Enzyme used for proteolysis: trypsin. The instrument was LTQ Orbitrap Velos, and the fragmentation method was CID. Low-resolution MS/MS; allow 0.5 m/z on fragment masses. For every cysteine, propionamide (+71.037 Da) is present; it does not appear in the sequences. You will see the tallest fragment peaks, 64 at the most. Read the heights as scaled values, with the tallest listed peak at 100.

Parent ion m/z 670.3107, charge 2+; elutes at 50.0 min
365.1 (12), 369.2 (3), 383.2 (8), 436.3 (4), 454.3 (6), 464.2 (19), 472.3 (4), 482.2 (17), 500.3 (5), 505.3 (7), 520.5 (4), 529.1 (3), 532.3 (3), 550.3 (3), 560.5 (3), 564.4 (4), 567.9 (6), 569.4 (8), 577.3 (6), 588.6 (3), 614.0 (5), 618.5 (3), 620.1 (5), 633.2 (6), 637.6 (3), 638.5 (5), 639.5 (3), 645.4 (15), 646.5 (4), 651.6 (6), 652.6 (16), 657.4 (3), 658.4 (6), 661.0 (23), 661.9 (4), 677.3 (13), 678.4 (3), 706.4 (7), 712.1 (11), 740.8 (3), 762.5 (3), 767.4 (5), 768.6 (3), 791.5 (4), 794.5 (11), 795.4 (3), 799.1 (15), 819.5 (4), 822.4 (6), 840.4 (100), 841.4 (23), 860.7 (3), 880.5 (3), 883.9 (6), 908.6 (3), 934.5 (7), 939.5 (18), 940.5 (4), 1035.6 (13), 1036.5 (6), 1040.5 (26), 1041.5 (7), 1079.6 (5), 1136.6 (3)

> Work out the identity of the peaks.
383.2 → b4-H2O
472.3 → a5
482.2 → b5-H2O
500.3 → b5
505.3 → y4
577.3 → y10 2+
645.4 → b6-H2O
646.5 → b6-H2O isotope
677.3 → y6
678.4 → y6 isotope
822.4 → y7-H2O
840.4 → y7
841.4 → y7 isotope
939.5 → y8
940.5 → y8 isotope
1040.5 → y9
1041.5 → y9 isotope

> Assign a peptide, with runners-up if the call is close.
EGITVYGDWDGK [99%]